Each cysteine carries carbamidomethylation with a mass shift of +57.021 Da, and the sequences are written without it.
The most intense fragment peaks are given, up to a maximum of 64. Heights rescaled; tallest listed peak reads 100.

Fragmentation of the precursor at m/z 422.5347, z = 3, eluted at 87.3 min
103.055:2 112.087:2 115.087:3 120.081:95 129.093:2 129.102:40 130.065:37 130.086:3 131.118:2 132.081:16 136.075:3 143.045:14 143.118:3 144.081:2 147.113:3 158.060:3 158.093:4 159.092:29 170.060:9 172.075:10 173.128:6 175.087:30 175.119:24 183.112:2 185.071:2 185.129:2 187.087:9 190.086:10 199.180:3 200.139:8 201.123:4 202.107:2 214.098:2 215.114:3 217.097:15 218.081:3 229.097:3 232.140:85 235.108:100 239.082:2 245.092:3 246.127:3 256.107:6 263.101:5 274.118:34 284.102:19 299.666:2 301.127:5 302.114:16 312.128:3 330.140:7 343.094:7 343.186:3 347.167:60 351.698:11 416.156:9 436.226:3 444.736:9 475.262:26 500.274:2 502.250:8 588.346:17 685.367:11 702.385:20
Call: DFDWNLKN[Deamidated]GR, 0.99
Mods: deamidation on N8; Chemical formula: C56H80N16O18; Calculated monoisotopic mass: 1264.5837 Da; Protein: YTH domain-containing family protein 3 (YTHDF3, Q7Z739); Residues: 408-417; Order not fixed by the main ion series: D1-F2
Peaks accounted for:
112.087: imm R-NH3
120.081: imm F
158.093: y1-NH3
159.092: imm W
175.119: y1
215.114: y2-NH3
232.140: y2
235.108: a2
245.092: b2-H2O
263.101: b2
274.118: internal-DW-CO
301.127: internal-WN
302.114: internal-DW
330.140: y3-NH3
343.186: y6-NH3²⁺
347.167: y3
351.698: y6²⁺
416.156: internal-DWN
436.226: y7-NH3²⁺
444.736: y7²⁺
475.262: y4
502.250: y8²⁺
588.346: y5
685.367: y6-NH3
702.385: y6

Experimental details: This sample is of Homo sapiens origin. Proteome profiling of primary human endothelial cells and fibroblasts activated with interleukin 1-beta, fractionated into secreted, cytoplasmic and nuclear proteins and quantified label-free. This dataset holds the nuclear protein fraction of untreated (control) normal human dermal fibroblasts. Protease used: trypsin. Precursors were fragmented using HCD.